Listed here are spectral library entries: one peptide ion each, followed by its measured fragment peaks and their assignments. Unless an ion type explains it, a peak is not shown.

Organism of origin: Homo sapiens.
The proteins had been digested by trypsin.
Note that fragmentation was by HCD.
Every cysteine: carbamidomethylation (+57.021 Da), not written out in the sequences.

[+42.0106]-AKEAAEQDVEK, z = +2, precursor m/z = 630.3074
- 129.102 (999) y(1)-18,
- 130.086 (108) y(1)-17,
- 147.113 (215) y(1),
- 201.087 (86) internal EA,
- 224.139 (236) b(2)-18,
- 225.123 (129) b(2)-17,
- 242.150 (169) b(2),
- 244.093 (74) internal QD,
- 258.145 (145) y(2)-18,
- 276.155 (152) y(2),
- 343.161 (57) internal QDV,
- 353.181 (84) b(3)-18,
- 355.124 (105) internal EQD-18,
- 371.193 (220) b(3),
- 373.134 (72) internal EQD,
- 375.224 (161) y(3),
- 424.220 (48) b(4)-18,
- 442.229 (50) b(4),
- 444.171 (88) internal AEQD,
- 472.203 (90) internal EQDV,
- 490.251 (161) y(4),
- 573.784 (109) y(10)^2+,
- 601.282 (61) y(5)-17,
- 618.310 (178) y(5),
- 621.305 (55) prec-18^2+,
- 729.340 (58) y(6)-18,
- 747.350 (172) y(6),
- 818.389 (342) y(7),
- 867.384 (61) b(8)-18,
- 885.394 (114) b(8),
- 889.426 (633) y(8),
- 1000.459 (230) y(9)-18,
- 1018.468 (903) y(9)
Est. probability: 90%

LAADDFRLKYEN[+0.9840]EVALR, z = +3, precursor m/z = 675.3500
- 102.056 (276) Imm-E,
- 120.081 (985) Imm-F,
- 136.076 (911) Imm-Y,
- 157.134 (949) a(2),
- 175.120 (732) y(1),
- 185.129 (915) b(2),
- 458.312 (262) y(4),
- 587.355 (389) y(5),
- 702.376 (512) y(6),
- 769.921 (435) y(12)^2+,
- 884.940 (318) y(14)^2+,
- 920.457 (999) y(15)^2+,
- 955.986 (548) y(16)^2+
Est. probability: 99%